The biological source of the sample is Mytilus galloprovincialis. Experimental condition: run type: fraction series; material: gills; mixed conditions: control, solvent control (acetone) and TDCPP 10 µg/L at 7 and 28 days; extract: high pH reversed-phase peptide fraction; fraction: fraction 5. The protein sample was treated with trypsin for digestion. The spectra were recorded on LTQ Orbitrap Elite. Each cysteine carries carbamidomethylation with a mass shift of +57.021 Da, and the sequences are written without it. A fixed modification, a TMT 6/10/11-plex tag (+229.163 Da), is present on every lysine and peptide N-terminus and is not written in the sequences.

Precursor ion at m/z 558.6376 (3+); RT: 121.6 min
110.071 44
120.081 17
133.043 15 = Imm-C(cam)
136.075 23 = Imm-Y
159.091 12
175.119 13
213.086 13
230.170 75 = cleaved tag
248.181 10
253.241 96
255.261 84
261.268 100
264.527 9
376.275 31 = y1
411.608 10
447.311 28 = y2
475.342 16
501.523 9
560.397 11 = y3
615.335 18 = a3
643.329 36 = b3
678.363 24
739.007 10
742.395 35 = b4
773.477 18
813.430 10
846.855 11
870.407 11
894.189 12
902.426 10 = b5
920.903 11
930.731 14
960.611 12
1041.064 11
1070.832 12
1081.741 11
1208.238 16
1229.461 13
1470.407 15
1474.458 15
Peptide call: YSYVCPDIAK
Conf.: secure
Molecular formula: C71[13C]8H122N14[15N]2O21S | Precursor error: +0.6 ppm | Share of listed intensity explained: 30% | Cleavages seen: 6 of 9 | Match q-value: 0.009 | Protein: Actin-related protein 3 (MGAL_10B075823, A0A8B6HDJ4) | Stretches of unproven order: Y1-Y3, P6-D7